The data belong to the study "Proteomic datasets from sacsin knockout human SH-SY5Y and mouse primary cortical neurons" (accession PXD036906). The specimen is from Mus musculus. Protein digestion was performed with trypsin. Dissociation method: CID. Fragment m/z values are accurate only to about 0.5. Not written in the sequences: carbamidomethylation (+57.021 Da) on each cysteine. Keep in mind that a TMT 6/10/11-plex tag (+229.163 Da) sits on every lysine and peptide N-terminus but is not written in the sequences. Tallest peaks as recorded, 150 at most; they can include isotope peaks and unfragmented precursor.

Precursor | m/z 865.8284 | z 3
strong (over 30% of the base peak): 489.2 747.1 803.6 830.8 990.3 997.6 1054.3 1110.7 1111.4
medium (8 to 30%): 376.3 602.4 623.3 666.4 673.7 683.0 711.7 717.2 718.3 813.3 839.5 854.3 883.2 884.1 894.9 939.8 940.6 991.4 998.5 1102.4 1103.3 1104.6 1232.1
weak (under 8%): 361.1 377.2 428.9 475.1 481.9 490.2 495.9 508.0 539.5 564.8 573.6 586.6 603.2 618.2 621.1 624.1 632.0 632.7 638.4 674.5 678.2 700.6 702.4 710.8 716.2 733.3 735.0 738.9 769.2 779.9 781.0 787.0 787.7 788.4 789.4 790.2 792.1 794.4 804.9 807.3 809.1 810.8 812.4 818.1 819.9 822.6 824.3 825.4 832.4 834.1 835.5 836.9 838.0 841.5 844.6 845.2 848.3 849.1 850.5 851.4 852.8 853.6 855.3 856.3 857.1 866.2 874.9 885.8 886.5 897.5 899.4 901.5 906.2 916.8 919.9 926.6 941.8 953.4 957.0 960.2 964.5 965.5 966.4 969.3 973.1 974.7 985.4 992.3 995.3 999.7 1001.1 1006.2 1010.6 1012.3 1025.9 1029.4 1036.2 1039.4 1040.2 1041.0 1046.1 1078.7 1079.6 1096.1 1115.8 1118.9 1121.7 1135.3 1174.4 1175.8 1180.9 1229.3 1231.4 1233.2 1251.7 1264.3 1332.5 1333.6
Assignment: IWHPNISSVTGAICLDILK
Conf.: secure
Mods: only the fixed ones; Molecular formula: C113[13C]8H197N27[15N]2O31S; Share of listed intensity explained: 50%; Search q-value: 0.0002; Source protein: Ubiquitin-conjugating enzyme E2 K (Ube2k, P61087); Protein positions: 79-97; Precursor neutral mass: 2594.463 Da; Order taken from the database: I1-H3, P4-T10, I13-C14
Labelled peaks:
* 1054.3 = b17++
* 747.1 = b12++
* 803.6 = y13++ or b13++
* 1110.7 = b18++
* 997.6 = b16++
* 489.2 = y2
* 990.3 = y6 or b6
* 376.3 = y1
* 717.2 = y4
* 683.0 = b10++
* 623.3 = b9-H2O++
* 813.3 = y5-NH3
* 939.8 = b15++
* 711.7 = b11++
* 666.4 = b3
* 883.2 = b14++
* 602.4 = y3
* 673.7 = b10-H2O++
* 718.3 = y4 M+1
* 490.2 = y2 M+1
* 377.2 = y1 M+1
* 603.2 = y3 M+1